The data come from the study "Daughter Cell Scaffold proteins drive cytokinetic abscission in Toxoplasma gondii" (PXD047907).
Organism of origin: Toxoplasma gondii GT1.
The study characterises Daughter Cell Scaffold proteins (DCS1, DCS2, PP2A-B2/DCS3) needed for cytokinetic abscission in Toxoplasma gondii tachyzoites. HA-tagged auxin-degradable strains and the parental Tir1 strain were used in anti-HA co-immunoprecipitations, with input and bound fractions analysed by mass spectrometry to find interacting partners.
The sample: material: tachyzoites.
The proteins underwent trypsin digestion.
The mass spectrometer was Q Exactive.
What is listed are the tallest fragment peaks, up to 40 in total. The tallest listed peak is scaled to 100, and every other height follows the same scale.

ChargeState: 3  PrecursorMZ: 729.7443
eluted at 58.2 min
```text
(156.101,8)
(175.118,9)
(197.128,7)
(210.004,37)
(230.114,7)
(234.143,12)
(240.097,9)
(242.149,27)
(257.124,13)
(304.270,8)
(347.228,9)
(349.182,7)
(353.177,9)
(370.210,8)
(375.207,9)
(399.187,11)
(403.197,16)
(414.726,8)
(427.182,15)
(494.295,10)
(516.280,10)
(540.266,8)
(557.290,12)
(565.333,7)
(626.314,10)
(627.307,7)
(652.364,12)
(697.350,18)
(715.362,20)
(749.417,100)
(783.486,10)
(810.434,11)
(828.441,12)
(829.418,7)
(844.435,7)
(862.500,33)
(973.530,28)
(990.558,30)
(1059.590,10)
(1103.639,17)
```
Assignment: QTDVLSALQQIQLPSAFLSK, 99%
Modifications: none
Formula: C98H163N25O31
Calculated monoisotopic mass: 2186.1947 Da
Precursor error: +7.5 ppm
Intensity explained: 75%
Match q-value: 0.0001
Source protein: RNA pseudouridine synthase superfamily protein (TGGT1_306660, S7UIG4)
Protein positions: 4397-4416
Organism: Toxoplasma gondii
Order taken from the database: Q1-T2, D3-L5, S6-A7, S19-K20
Identified fragments: 230.114 b2, 234.143 y2, 242.149 internal LQ, 257.124 internal QQ, 347.228 y3, 370.210 internal LQQ, 375.207 y7^2+, 403.197 internal PSAF, 427.182 b4-NH3, 494.295 y4, 516.280 internal PSAFL, 540.266 b5-NH3, 557.290 b5, 565.333 y5, 626.314 b6-H2O, 652.364 y6, 697.350 b7-H2O, 715.362 b7, 749.417 y7, 810.434 b8-H2O, 828.441 b8, 862.500 y8, 973.530 y9-NH3, 990.558 y9, 1103.639 y10